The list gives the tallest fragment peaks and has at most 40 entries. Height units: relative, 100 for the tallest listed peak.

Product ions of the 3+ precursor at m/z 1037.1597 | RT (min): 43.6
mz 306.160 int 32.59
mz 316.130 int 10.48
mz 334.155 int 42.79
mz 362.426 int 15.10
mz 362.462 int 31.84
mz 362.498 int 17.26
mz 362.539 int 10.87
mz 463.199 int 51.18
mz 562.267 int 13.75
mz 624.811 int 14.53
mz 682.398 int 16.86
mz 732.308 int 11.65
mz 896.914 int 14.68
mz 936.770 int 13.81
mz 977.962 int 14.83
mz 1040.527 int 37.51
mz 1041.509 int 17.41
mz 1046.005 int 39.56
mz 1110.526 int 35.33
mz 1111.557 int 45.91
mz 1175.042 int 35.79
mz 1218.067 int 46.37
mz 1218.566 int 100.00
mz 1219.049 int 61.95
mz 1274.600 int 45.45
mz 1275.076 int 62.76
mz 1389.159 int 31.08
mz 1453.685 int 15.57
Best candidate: FWEVISEEHGIQSDGFHAGGEDEHLKR (prob. 0.90)
Modifications: none
Formula: C137H197N39O45
Explained intensity: 50%
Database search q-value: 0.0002
Protein match: Tubulin beta chain (tubB, P32256)
Residues: 20-46
Organism: Dictyostelium discoideum
Neutral mass: 3108.457 Da
Order not fixed by the main ion series: F1-W2, S6-F16, G19-D22, E23-R27
Interpreted peaks:
306.160	a(2)
334.155	b(2)
463.199	b(3)
562.267	b(4)
624.811	y(11)^2+
682.398	y(5)
1040.527	y(9)
1111.557	y(10)
1218.067	y(22)^2+
1218.566	y(22)^2+ isotope
1274.600	y(23)^2+

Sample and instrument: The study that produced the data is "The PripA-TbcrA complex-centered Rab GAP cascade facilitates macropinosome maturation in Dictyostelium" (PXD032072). Derived from Dictyostelium discoideum. The proteins were cleaved with trypsin. Fragmentation: HCD; instrument: Q Exactive.